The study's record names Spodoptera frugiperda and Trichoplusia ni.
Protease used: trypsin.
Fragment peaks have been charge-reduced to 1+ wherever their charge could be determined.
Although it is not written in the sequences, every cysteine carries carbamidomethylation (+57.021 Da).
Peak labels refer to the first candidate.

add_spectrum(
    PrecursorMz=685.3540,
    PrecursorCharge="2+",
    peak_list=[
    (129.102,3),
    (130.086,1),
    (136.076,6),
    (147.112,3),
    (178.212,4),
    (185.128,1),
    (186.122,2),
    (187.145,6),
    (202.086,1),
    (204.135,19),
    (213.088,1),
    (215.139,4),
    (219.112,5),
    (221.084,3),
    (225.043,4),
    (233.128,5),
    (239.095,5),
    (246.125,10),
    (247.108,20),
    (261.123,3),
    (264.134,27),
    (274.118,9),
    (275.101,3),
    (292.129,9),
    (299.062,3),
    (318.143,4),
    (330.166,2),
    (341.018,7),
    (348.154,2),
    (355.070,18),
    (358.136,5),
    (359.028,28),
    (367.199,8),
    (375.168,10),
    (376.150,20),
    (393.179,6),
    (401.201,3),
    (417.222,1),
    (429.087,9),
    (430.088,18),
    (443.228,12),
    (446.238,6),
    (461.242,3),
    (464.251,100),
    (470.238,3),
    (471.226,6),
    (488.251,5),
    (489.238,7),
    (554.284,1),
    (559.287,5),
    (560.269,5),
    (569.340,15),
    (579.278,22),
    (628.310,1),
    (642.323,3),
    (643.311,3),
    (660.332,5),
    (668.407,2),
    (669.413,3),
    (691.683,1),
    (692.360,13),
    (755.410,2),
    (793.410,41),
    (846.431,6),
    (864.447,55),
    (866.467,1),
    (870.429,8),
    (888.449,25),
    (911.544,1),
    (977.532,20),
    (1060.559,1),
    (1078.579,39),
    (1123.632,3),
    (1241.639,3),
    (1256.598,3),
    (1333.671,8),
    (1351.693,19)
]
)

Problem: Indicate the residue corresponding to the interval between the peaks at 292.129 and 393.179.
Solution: Difference 101.050, in line with threonine (T) (residue mass 101.048).

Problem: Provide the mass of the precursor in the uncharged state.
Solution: First m/z − 1.00728, then × 2: 1368.693 Da.

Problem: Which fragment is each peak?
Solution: 464.251: y4 | 864.447: y8 | 793.410: y7 | 1078.579: y10 | 264.134: a2 | 888.449: b8-H2O | 579.278: y5 | 977.532: y9 | 376.150: b3-NH3 | 204.135: y2 | 692.360: y6 | 375.168: b3-H2O | 274.118: b2-H2O | 292.129: b2 | 367.199: y3 | 489.238: b4-NH3 | 393.179: b3 | 846.431: y8-H2O | 136.076: imm Y | 187.145: TL-CO internal | 446.238: y4-H2O | 233.128: PY-CO internal | 559.287: b5-H2O | 660.332: b6-H2O | 488.251: b4-H2O | 560.269: b5-NH3 | 318.143: PYG internal | 215.139: TL internal | 261.123: PY internal | 275.101: b2-NH3 | 129.102: y1-H2O | 1241.639: y11 | 147.112: y1 | 401.201: ATID internal | 330.166: TID internal | 186.122: y2-H2O | 1060.559: y10-H2O | 130.086: y1-NH3 | 213.088: DP internal | 185.128: LA internal

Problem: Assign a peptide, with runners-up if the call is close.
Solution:
1. QYTLATIDPYGK | 0.99

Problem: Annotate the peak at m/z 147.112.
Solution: At m/z 147.112 the ion is y1, which denotes the last residue (K), charge 1+.

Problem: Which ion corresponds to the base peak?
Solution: The identity of the m/z 464.251 peak is y4: the last 4 residues (PYGK), charge 1+.

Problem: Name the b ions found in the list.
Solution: b2 and b3.

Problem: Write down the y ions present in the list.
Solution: y1, y2, y3, y4, y5, y6, y7, y8, y9, y10 and y11.